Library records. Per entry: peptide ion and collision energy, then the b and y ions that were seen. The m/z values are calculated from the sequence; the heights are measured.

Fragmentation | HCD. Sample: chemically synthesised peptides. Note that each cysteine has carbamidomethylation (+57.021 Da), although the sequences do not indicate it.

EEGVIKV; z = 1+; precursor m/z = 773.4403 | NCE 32
m_z:246.181, intensity:100, ann:y2
m_z:259.092, intensity:16, ann:b2
m_z:316.114, intensity:81, ann:b3
m_z:359.265, intensity:57, ann:y3
m_z:415.182, intensity:89, ann:b4
m_z:515.355, intensity:20, ann:y5
m_z:656.361, intensity:16, ann:b6

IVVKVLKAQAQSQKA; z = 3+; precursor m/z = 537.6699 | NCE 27
m_z:213.160, intensity:52, ann:b2
m_z:218.150, intensity:15, ann:y2
m_z:312.228, intensity:8, ann:b3
m_z:416.220, intensity:1, ann:y8^2+
m_z:426.307, intensity:3, ann:b8^2+
m_z:433.241, intensity:7, ann:y4
m_z:440.323, intensity:5, ann:b4
m_z:480.267, intensity:6, ann:y9^2+
m_z:490.337, intensity:3, ann:b9^2+
m_z:536.809, intensity:17, ann:y10^2+
m_z:539.392, intensity:9, ann:b5
m_z:561.299, intensity:5, ann:y5
m_z:586.343, intensity:40, ann:y11^2+
m_z:589.885, intensity:5, ann:b11^2+
m_z:632.336, intensity:10, ann:y6
m_z:633.401, intensity:5, ann:b12^2+
m_z:650.391, intensity:51, ann:y12^2+
m_z:652.476, intensity:10, ann:b6
m_z:697.430, intensity:19, ann:b13^2+
m_z:699.925, intensity:100, ann:y13^2+
m_z:749.459, intensity:12, ann:y14^2+
m_z:760.395, intensity:6, ann:y7
m_z:831.432, intensity:8, ann:y8
m_z:959.527, intensity:3, ann:y9
m_z:1072.611, intensity:2, ann:y10

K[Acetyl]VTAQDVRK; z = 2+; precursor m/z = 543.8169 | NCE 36
m_z:147.113, intensity:3, ann:y1
m_z:270.181, intensity:18, ann:b2
m_z:303.214, intensity:4, ann:y2
m_z:358.706, intensity:1, ann:y6^2+
m_z:371.229, intensity:12, ann:b3
m_z:402.282, intensity:38, ann:y3
m_z:409.230, intensity:4, ann:y7^2+
m_z:442.266, intensity:1, ann:b4
m_z:458.764, intensity:2, ann:y8^2+
m_z:517.309, intensity:6, ann:y4
m_z:645.368, intensity:11, ann:y5
m_z:716.405, intensity:20, ann:y6
m_z:817.453, intensity:100, ann:y7
m_z:916.521, intensity:15, ann:y8

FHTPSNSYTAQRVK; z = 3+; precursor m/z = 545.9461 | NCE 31
m_z:147.113, intensity:7, ann:y1
m_z:246.181, intensity:3, ann:y2
m_z:265.674, intensity:2, ann:y4^2+
m_z:285.135, intensity:99, ann:b2
m_z:301.193, intensity:6, ann:y5^2+
m_z:351.716, intensity:18, ann:y6^2+
m_z:386.182, intensity:41, ann:b3
m_z:402.282, intensity:7, ann:y3
m_z:433.248, intensity:6, ann:y7^2+
m_z:476.764, intensity:6, ann:y8^2+
m_z:530.341, intensity:22, ann:y4
m_z:533.786, intensity:6, ann:y9^2+
m_z:570.267, intensity:2, ann:b5
m_z:577.302, intensity:10, ann:y10^2+
m_z:601.378, intensity:50, ann:y5
m_z:625.828, intensity:83, ann:y11^2+
m_z:676.352, intensity:100, ann:y12^2+
m_z:684.310, intensity:6, ann:b6
m_z:695.829, intensity:2, ann:b12^2+
m_z:702.426, intensity:88, ann:y6
m_z:744.881, intensity:3, ann:y13^2+
m_z:771.342, intensity:16, ann:b7
m_z:865.489, intensity:16, ann:y7
m_z:952.521, intensity:8, ann:y8
m_z:1066.564, intensity:5, ann:y9
m_z:1153.596, intensity:7, ann:y10
m_z:1250.649, intensity:2, ann:y11

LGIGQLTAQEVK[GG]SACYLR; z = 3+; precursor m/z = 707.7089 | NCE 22
m_z:171.113, intensity:12, ann:b2
m_z:175.119, intensity:10, ann:y1
m_z:284.197, intensity:15, ann:b3
m_z:288.203, intensity:4, ann:y2
m_z:341.218, intensity:11, ann:b4
m_z:451.266, intensity:8, ann:y3
m_z:469.277, intensity:17, ann:b5
m_z:506.256, intensity:37, ann:y7^2+
m_z:555.790, intensity:20, ann:y8^2+
m_z:582.361, intensity:13, ann:b6
m_z:611.297, intensity:25, ann:y4
m_z:620.311, intensity:12, ann:y9^2+
m_z:676.880, intensity:11, ann:b12^2+
m_z:682.334, intensity:20, ann:y5
m_z:683.409, intensity:4, ann:b7
m_z:684.340, intensity:10, ann:y10^2+
m_z:719.859, intensity:26, ann:y11^2+
m_z:754.446, intensity:5, ann:b8
m_z:755.915, intensity:5, ann:b14^2+
m_z:769.366, intensity:61, ann:y6
m_z:770.383, intensity:80, ann:y12^2+
m_z:826.925, intensity:48, ann:y13^2+
m_z:835.930, intensity:2, ann:b15^2+
m_z:890.954, intensity:19, ann:y14^2+
m_z:917.462, intensity:3, ann:b16^2+
m_z:919.465, intensity:100, ann:y15^2+
m_z:974.004, intensity:2, ann:b17^2+
m_z:976.007, intensity:16, ann:y16^2+
m_z:1004.518, intensity:24, ann:y17^2+
m_z:1011.504, intensity:34, ann:y7
m_z:1110.615, intensity:16, ann:b11
m_z:1239.615, intensity:4, ann:y9
m_z:1367.674, intensity:2, ann:y10

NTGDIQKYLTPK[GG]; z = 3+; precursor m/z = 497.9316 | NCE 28
m_z:179.608, intensity:4, ann:y2^2+
m_z:216.098, intensity:15, ann:b2
m_z:230.132, intensity:2, ann:y3^2+
m_z:261.156, intensity:12, ann:y1
m_z:358.208, intensity:100, ann:y2
m_z:388.146, intensity:3, ann:b4
m_z:432.253, intensity:3, ann:y6^2+
m_z:459.256, intensity:23, ann:y3
m_z:460.727, intensity:2, ann:b8^2+
m_z:496.282, intensity:1, ann:y7^2+
m_z:501.230, intensity:2, ann:b5
m_z:552.824, intensity:1, ann:y8^2+
m_z:567.793, intensity:2, ann:b10^2+
m_z:572.340, intensity:1, ann:y4
m_z:610.338, intensity:4, ann:y9^2+
m_z:629.289, intensity:2, ann:b6
m_z:638.848, intensity:6, ann:y10^2+
m_z:689.372, intensity:8, ann:y11^2+
m_z:735.404, intensity:2, ann:y5
m_z:757.384, intensity:3, ann:b7
m_z:863.499, intensity:3, ann:y6
m_z:920.447, intensity:9, ann:b8
m_z:991.557, intensity:2, ann:y7
m_z:1033.531, intensity:3, ann:b9
m_z:1134.579, intensity:2, ann:b10

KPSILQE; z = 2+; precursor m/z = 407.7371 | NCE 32
m_z:148.060, intensity:74, ann:y1
m_z:226.155, intensity:33, ann:b2
m_z:270.181, intensity:5, ann:b5^2+
m_z:276.119, intensity:9, ann:y2
m_z:313.187, intensity:7, ann:b3
m_z:389.203, intensity:1, ann:y3
m_z:426.271, intensity:100, ann:b4
m_z:539.355, intensity:93, ann:b5
m_z:667.414, intensity:16, ann:b6

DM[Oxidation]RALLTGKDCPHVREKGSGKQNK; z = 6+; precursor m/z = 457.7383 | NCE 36
m_z:131.081, intensity:23, ann:y2^2+
m_z:147.113, intensity:78, ann:y1
m_z:195.111, intensity:9, ann:y3^2+
m_z:210.089, intensity:51, ann:b3^2+
m_z:240.133, intensity:17, ann:y7^3+
m_z:245.608, intensity:46, ann:b4^2+
m_z:259.158, intensity:4, ann:y4^2+
m_z:261.156, intensity:35, ann:y2
m_z:263.070, intensity:6, ann:b2
m_z:287.669, intensity:3, ann:y5^2+
m_z:302.150, intensity:14, ann:b5^2+
m_z:331.185, intensity:7, ann:y6^2+
m_z:358.692, intensity:3, ann:b6^2+
m_z:359.696, intensity:9, ann:y7^2+
m_z:373.194, intensity:4, ann:b10^3+
m_z:389.214, intensity:13, ann:y3
m_z:410.902, intensity:10, ann:y11^3+
m_z:419.171, intensity:67, ann:b3
m_z:423.743, intensity:3, ann:y8^2+
m_z:456.588, intensity:14, ann:y12^3+
m_z:488.265, intensity:26, ann:y9^2+
m_z:488.939, intensity:36, ann:y13^3+
m_z:490.208, intensity:100, ann:b4
m_z:501.774, intensity:3, ann:b9^2+
m_z:542.283, intensity:32, ann:y14^3+
m_z:566.315, intensity:9, ann:y10^2+
m_z:574.331, intensity:7, ann:y5
m_z:580.625, intensity:45, ann:y15^3+
m_z:589.631, intensity:4, ann:b15^3+
m_z:603.292, intensity:93, ann:b5
m_z:615.849, intensity:19, ann:y11^2+
m_z:623.323, intensity:20, ann:y16^3+
m_z:642.331, intensity:49, ann:y17^3+
m_z:676.013, intensity:28, ann:y18^3+
m_z:684.379, intensity:12, ann:y12^2+
m_z:716.376, intensity:13, ann:b6
m_z:718.384, intensity:10, ann:y7
m_z:732.905, intensity:38, ann:y13^2+
m_z:812.920, intensity:10, ann:y14^2+
m_z:870.434, intensity:17, ann:y15^2+

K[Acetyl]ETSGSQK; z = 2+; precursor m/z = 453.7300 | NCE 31
m_z:147.113, intensity:99, ann:y1
m_z:300.155, intensity:39, ann:b2
m_z:401.203, intensity:8, ann:b3
m_z:419.225, intensity:15, ann:y4
m_z:506.257, intensity:31, ann:y5
m_z:607.305, intensity:100, ann:y6
m_z:736.347, intensity:23, ann:y7